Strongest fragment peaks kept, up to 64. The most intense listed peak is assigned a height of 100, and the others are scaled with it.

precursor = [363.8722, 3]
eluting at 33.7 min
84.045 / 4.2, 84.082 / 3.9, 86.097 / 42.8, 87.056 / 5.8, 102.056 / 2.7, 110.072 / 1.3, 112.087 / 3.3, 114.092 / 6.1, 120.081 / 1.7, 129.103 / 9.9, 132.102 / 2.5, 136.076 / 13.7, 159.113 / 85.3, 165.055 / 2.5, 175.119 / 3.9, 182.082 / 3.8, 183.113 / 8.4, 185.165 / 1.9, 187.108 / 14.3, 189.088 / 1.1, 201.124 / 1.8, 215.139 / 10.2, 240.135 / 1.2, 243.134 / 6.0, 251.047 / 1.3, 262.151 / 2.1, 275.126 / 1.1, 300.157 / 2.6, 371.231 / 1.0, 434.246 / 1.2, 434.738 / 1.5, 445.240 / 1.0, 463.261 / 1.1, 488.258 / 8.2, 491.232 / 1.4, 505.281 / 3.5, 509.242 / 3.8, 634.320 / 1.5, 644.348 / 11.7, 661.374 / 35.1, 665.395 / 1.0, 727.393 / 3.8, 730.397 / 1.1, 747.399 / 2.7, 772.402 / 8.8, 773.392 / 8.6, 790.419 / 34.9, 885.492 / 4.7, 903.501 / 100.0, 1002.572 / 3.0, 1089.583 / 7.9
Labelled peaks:
m/z 903.501: y8
m/z 159.113: a2
m/z 86.097: Imm-L/I
m/z 661.374: y6
m/z 790.419: y7
m/z 187.108: b2
m/z 644.348: y6-NH3
m/z 215.139: internal IE-CO
m/z 772.402: y7-H2O
m/z 773.392: y7-NH3
m/z 488.258: y4-NH3
m/z 243.134: internal IE
m/z 885.492: y8-H2O
m/z 84.045: Imm-E-H2O
m/z 175.119: y1
m/z 505.281: y4
m/z 112.087: Imm-R-NH3
m/z 1002.572: y9
m/z 102.056: Imm-E
m/z 300.157: internal IEG
m/z 262.151: y2
First choice: SVIEGVSRSR, 99%
PTMs: none | Formula: C44H80N16O16 | Calculated mass: 1088.5938 Da | Bonds covered: 7 of 9 | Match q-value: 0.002 | Measured neutral mass: 1088.595 Da | Residues the ladder does not order: G5-V6, S7-R8

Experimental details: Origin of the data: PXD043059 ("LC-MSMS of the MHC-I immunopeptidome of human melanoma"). Organism(s): Homo sapiens. Conditions of this sample: extract: MHC class I immunoprecipitated peptides. Digestion protocol: none (no protease). These spectra were measured on orbitrap.